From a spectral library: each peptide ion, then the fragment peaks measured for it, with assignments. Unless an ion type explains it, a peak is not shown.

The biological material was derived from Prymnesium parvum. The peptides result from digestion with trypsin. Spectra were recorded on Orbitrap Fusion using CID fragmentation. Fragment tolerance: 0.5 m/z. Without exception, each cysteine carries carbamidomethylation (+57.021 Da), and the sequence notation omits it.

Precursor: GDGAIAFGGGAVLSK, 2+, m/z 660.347
BEGIN PEAKS
m=234.22 h=105 [y2]
m=273.16 h=78 [a4]
m=301.18 h=168 [b4]
m=347.27 h=146 [y3]
m=386.31 h=128 [a5]
m=396.17 h=68 [b5-H2O]
m=414.21 h=258 [b5]
m=446.29 h=67 [y4]
m=457.23 h=96 [a6]
m=485.28 h=248 [b6]
m=517.32 h=219 [y5]
m=574.33 h=83 [y6 or y13 2+]
m=614.38 h=134 [y7-NH3 or b7-H2O]
m=631.40 h=204 [y7]
m=632.32 h=420 [b7]
m=651.34 h=216 [prec-H2O 2+]
m=688.42 h=765 [y8]
m=835.49 h=746 [y9]
m=906.55 h=999 [y10]
m=973.50 h=193 [b12]
m=1019.69 h=206 [y11]
m=1086.57 h=147 [b13]
END PEAKS
Conf.: high, 99%

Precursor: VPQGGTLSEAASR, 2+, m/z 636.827
BEGIN PEAKS
m=262.12 h=69 [y2]
m=325.17 h=80 [b3]
m=333.15 h=75 [y3]
m=404.25 h=145 [y4]
m=523.22 h=51 [b6-NH3]
m=529.95 h=297 [y11-H2O 2+]
m=533.29 h=76 [y5]
m=538.82 h=92 [y11 2+]
m=587.33 h=999 [y12 2+]
m=602.29 h=66 [y6-H2O]
m=620.31 h=329 [y6]
m=628.30 h=360 [prec-H2O 2+]
m=733.42 h=136 [y7]
m=834.35 h=50 [y8]
m=948.47 h=428 [y10]
m=949.47 h=78 [y10 isotope]
m=1076.57 h=241 [y11]
m=1077.72 h=55 [y11 isotope]
END PEAKS
Conf.: high, 99%